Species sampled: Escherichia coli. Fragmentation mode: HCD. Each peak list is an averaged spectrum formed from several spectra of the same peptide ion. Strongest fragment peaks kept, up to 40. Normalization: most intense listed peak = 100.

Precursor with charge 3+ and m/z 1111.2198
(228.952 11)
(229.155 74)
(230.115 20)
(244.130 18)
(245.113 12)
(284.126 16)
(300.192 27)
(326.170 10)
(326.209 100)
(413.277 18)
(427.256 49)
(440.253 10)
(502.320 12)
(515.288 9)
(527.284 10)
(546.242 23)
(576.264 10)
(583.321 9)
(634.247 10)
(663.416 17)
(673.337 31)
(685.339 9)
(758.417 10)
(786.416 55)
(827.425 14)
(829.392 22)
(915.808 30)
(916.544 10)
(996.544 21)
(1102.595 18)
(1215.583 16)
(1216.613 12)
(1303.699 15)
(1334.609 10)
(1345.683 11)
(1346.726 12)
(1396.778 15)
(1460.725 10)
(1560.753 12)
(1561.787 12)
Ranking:
  SIVLLHPCCHNPTGADLTNDQWDSVIEILK (strong, 90%)
Modified residues: none
Backbone bonds with an ion: 8 of 29
Assigned peaks: 300.192 b3, 413.277 b4, 502.320 y4, 663.416 b6, 673.337 y11++, 916.544 y8, 1102.595 y9, 1345.683 y11, 1560.753 y13